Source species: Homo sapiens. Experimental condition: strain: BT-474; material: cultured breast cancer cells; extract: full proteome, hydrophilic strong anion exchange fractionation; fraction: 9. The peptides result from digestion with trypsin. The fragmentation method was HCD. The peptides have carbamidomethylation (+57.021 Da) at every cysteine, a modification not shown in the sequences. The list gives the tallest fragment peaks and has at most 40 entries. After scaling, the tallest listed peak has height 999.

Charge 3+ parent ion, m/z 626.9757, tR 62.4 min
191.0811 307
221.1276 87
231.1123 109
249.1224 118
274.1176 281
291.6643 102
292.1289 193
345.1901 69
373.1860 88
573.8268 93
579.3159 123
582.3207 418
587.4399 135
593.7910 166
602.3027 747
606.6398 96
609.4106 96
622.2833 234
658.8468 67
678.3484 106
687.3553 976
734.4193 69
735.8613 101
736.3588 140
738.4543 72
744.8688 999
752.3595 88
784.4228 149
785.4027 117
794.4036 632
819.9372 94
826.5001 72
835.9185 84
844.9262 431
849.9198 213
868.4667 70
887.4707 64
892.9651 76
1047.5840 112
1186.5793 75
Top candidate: [Carbamyl]-FTVDGIPYFVDHNRR (confidence 0.99)
Formula: C85H123N25O24 | Intensity explained: 76% | Bond coverage: 7 of 14 | From protein: E3 ubiquitin-protein ligase Itchy homolog (ITCH, Q96J02) | Protein's organism: Homo sapiens | Neutral mass: 1877.905 Da | Residues the ladder does not order: P7-D11, H12-R15
Assignments: {"744.87": "y(12)^2+", "687.36": "y(11)^2+", "602.30": "y(9)^2+", "794.40": "y(13)^2+", "844.93": "y(14)^2+", "582.32": "y(4)", "191.08": "b(1)", "274.12": "b(2)-H2O", "622.28": "internal-PYFVD", "292.13": "b(2)", "593.79": "y(9)-NH3^2+", "736.36": "y(12)-NH3^2+", "785.40": "y(13)-H2O^2+", "678.35": "y(11)-H2O^2+", "291.66": "y(4)^2+", "735.86": "y(12)-H2O^2+", "373.19": "b(3)-H2O", "835.92": "y(14)-H2O^2+", "1186.58": "y(9)-NH3", "658.85": "y(10)^2+"}